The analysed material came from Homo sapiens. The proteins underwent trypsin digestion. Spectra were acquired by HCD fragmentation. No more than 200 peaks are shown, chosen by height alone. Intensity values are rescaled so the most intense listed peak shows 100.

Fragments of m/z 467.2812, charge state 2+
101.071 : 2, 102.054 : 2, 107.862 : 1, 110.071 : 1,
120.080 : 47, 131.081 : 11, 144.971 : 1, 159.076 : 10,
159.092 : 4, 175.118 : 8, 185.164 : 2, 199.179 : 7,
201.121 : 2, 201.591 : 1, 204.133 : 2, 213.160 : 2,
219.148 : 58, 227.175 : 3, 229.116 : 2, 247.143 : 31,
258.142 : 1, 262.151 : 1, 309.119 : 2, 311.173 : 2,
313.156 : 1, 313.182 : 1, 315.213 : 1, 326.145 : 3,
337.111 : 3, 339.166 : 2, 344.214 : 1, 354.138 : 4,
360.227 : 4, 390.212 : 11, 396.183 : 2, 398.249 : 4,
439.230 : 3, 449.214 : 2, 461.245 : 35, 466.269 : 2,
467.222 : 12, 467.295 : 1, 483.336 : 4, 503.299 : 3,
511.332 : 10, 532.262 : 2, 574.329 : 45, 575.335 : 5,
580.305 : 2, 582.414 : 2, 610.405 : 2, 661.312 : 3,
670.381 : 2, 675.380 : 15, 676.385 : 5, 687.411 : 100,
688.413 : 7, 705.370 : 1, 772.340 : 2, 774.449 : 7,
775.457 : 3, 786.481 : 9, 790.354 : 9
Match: FVLLAQSR
Confidence: 0.99
Calculated monoisotopic mass: 932.5444 Da
Bonds covered: 7 of 7
Organism: Homo sapiens
Residues the ladder does not order: none
Ion assignments:
* 175.118 = y1
* 262.151 = y2
* 390.212 = y3
* 461.245 = y4
* 574.329 = y5
* 687.411 = y6
* 786.481 = y7
* 247.143 = b2
* 360.227 = b3
* 670.381 = y6-NH3
* 219.148 = a2
* 185.164 = VL-CO internal
* 199.179 = LL-CO internal
* 213.160 = VL internal
* 227.175 = LL internal
* 101.071 = imm. Q
* 120.080 = imm. F
* 575.335 = y5 iso1
* 688.413 = y6 iso1